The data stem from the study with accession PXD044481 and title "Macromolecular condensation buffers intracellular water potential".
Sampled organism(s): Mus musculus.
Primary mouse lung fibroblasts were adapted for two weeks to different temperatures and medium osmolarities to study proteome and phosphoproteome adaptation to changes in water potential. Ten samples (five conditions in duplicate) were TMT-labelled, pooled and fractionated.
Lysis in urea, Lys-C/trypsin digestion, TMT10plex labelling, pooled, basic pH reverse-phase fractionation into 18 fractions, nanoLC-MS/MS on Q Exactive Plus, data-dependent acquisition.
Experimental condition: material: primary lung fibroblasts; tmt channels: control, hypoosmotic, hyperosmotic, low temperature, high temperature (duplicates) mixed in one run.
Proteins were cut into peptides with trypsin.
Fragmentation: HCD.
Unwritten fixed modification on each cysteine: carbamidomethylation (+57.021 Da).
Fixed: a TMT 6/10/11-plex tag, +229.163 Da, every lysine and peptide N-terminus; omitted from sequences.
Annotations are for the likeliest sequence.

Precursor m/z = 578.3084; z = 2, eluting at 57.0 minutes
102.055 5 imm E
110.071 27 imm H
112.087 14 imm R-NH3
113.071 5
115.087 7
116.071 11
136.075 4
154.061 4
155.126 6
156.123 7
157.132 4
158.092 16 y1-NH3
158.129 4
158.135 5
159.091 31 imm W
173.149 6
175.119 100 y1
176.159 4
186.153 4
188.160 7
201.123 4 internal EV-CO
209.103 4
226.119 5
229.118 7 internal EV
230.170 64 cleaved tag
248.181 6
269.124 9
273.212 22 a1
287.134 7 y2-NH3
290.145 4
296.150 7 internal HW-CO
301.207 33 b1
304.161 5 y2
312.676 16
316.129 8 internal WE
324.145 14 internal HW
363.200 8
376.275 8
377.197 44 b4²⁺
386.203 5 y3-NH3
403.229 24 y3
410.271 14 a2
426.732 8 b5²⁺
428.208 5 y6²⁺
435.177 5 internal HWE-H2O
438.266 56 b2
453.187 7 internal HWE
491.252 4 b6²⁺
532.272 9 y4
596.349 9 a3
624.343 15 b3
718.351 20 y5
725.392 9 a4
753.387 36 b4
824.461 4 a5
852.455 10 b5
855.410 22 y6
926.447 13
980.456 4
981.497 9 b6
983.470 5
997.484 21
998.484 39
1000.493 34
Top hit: AHWEVER (0.99)
Chemical formula: C49[13C]4H79N14[15N]O14 | Theoretical neutral mass: 1154.6035 Da | Mass error: -1.1 ppm | Matched intensity: 73% | Bonds covered: 6 of 6 | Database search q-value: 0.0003 | Protein match: Striatin-3 (Strn3, Q9ERG2) | Position in protein: 84-90 | Precursor neutral mass: 1154.602 Da